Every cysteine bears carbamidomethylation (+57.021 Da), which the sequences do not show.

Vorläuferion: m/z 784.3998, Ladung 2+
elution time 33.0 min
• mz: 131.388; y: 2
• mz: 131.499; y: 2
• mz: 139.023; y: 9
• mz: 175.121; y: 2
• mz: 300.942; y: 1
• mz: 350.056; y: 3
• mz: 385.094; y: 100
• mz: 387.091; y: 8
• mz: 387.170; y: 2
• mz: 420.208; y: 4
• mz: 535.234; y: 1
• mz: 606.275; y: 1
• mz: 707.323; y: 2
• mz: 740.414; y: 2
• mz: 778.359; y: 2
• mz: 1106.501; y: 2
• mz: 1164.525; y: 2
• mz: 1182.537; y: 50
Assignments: y1 = 175.121 | y6 = 740.414
Sequence: DVNGDVEVPKNPER [60%]
Observed mass: 1566.785 Da

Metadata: Recorded for this sample: material: bacterial cells; medium: meat simulation medium; time: exponential growth phase. The enzyme used for digestion was trypsin. Mass spectrometer Q Exactive HF-X, fragmentation HCD.